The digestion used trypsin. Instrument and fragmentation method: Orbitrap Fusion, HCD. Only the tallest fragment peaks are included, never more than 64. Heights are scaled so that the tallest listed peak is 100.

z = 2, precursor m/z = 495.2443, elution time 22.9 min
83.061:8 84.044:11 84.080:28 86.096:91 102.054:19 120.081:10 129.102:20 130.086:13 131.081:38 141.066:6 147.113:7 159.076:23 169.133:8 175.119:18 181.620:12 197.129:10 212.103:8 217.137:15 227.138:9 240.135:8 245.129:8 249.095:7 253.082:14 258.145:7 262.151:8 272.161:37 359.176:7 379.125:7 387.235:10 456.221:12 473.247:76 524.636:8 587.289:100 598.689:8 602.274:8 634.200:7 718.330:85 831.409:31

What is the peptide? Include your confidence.
SALMNPNSR
Confidence: 0.99

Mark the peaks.
y1 (175.119), y2 (262.151), y4 (473.247), y5 (587.289), y6 (718.330), y7 (831.409), b2 (159.076), b3 (272.161), y4-NH3 (456.221), b2-H2O (141.066), a2 (131.081), int NP (212.103), int LMN (359.176), Imm-L/I (86.096)

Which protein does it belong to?
Clathrin heavy chain 1 (CHC1, Q0WNJ6), residues 70 to 78 (other genes whose proteins hold it: 2).